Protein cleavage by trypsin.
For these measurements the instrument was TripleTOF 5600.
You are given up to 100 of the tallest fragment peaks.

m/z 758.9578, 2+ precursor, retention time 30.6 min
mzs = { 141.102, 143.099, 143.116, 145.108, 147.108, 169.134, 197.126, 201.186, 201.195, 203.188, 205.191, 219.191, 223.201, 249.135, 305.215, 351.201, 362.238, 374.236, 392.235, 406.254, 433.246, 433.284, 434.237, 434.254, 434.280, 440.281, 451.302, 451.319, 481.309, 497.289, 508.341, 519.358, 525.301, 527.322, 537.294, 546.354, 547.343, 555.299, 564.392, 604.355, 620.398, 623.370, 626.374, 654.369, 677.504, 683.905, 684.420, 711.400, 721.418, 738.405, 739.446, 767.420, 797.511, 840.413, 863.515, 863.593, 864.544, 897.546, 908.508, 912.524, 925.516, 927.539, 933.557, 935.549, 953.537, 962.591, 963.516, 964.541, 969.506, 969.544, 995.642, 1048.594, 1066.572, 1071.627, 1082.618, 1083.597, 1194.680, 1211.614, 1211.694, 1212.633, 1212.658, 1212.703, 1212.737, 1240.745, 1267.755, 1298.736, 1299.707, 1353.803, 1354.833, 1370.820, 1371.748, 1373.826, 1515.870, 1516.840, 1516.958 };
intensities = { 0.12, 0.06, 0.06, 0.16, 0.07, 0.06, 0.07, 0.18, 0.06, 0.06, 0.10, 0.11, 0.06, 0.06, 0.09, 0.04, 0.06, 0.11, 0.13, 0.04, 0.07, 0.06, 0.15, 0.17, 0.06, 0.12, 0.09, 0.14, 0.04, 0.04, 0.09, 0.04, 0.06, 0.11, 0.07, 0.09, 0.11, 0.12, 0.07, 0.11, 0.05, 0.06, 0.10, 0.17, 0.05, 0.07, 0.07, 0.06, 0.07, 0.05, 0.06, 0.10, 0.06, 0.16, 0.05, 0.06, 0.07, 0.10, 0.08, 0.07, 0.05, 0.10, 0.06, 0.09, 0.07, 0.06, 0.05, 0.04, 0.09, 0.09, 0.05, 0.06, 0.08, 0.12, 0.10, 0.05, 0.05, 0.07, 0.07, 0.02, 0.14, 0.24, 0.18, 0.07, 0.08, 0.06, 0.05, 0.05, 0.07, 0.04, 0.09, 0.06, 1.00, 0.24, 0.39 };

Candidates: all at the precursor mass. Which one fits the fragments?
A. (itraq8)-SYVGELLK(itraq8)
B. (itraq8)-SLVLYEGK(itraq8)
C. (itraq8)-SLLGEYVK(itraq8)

(itraq8)-SYVGELLK(itraq8) (A). How many b and y ions match? 11 for A, 4 for B and 3 for C.

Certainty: confident, 99%
Identified fragments: 392.235: b1 | 434.280: y1-NH3 | 451.319: y1 | 527.322: a2 | 537.294: b2-H2O | 555.299: b2 | 564.392: y2 | 626.374: a3 | 654.369: b3 | 677.504: y3 | 711.400: b4 | 840.413: b5 | 863.515: y5 | 925.516: a6 | 935.549: b6-H2O | 953.537: b6 | 962.591: y6 | 1048.594: b7-H2O | 1066.572: b7